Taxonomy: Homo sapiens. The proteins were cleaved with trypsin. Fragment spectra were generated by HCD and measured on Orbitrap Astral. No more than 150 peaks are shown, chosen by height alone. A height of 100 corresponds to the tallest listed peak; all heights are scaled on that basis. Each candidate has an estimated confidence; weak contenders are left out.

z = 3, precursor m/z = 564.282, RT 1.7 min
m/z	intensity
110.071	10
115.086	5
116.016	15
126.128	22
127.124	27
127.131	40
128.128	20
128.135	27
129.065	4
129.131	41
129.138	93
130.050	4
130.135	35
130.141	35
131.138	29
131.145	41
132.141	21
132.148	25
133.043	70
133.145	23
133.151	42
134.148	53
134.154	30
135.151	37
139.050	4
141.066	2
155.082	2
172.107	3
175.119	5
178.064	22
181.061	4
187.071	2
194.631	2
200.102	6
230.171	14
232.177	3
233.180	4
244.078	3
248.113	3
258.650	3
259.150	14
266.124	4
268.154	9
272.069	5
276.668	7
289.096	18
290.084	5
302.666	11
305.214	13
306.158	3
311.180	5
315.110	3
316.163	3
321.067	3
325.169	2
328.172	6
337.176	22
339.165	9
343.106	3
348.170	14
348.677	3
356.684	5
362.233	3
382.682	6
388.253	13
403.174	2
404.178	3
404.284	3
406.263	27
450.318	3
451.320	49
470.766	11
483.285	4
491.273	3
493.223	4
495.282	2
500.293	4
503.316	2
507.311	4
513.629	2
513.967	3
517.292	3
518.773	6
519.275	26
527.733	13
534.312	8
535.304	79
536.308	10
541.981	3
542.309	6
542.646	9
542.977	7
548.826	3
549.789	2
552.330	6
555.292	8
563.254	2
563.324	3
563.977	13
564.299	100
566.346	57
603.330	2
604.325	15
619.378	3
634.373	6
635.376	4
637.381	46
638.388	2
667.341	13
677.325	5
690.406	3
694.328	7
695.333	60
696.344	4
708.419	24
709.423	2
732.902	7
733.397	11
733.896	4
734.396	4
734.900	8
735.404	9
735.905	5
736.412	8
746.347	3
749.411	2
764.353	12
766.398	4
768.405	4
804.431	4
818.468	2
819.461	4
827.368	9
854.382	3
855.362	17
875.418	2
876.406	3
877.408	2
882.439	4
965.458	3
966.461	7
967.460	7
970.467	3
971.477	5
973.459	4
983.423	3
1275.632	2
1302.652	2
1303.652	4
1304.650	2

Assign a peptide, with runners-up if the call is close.
[+304.2071]-TEC[+57.0215]C[+57.0215]QAADK[+304.2071]
Reliability: 0.99

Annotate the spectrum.
ion	m/z
y1	451.320
y2	566.346
y3	637.381
y4	708.419
b1	406.263
b2	535.304
b3	695.333
b4	855.362
b5	983.423
y3-H2O	619.378
y4-H2O	690.406
y5-H2O	818.468
b2-H2O	517.292
b3-H2O	677.325
a2	507.311
a3	667.341
a4	827.368
int. QA-CO	172.107
int. AD	187.071
int. QA	200.102
int. C[+57.0215]Q	289.096
int. C[+57.0215]C[+57.0215]	321.067
Imm-C(cam)	133.043
tag ion	305.214
reporter	126.128
reporter	127.124
reporter	127.131
reporter	128.128
reporter	128.135
reporter	129.131
reporter	129.138
reporter	130.135
reporter	130.141
reporter	131.138
reporter	131.145
reporter	132.141
reporter	132.148
reporter	133.145
reporter	133.151
reporter	134.148
reporter	134.154
reporter	135.151
b2 M+1	536.308
y3 M+1	638.388
y4 M+1	709.423

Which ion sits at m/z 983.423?
The ion b5 accounts for m/z 983.423: the first 5 residues (TECCQ), charge 1+.

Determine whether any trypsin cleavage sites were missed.
Missed sites: 0.

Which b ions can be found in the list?
b1, b2, b3, b4 and b5.

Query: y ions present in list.
y1, y2, y3 and y4.